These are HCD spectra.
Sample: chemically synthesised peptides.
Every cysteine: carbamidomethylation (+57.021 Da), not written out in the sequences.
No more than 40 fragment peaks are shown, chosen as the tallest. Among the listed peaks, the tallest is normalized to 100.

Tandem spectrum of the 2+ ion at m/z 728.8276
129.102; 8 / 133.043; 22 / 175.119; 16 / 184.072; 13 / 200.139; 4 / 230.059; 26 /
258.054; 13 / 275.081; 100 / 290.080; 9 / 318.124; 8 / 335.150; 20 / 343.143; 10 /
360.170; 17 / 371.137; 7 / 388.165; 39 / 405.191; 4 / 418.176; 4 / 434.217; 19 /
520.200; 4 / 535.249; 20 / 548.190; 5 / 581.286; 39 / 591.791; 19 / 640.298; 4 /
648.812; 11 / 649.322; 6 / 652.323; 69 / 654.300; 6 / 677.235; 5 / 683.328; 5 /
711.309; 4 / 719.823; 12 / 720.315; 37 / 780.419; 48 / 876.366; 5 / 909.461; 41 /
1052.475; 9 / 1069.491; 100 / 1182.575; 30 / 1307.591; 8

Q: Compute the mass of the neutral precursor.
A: 1455.641 Da [(m/z − 1.00728) × 2].

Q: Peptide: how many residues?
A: Peptide length = 11 residues.

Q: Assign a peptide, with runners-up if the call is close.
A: CNICEKAFVCR (confident)

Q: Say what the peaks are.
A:
1069.491: y8
275.081: b2
652.323: y5
780.419: y6
909.461: y7
388.165: b3
581.286: y4
720.315: parent-NH3(2+)
1182.575: y9
133.043: a1
535.249: y8(2+)
335.150: y2
591.791: y9(2+)
434.217: y3
360.170: a3
175.119: y1
258.054: b2-NH3
719.823: parent-H2O(2+)
648.812: y10(2+)
290.080: internal CE
318.124: y2-NH3
371.137: b3-NH3
876.366: b7
677.235: b5
548.190: b4
200.139: internal KA
418.176: internal CEK
640.298: y10-NH3(2+)
520.200: a4

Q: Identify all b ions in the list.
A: b2, b3, b4, b5 and b7.

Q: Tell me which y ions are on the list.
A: y1, y2, y3, y4, y5, y6, y7, y8, y9 and y10.

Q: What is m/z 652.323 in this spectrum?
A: The peak at m/z 652.323 is the ion y5, which here means the last 5 residues (AFVCR), charge 1+.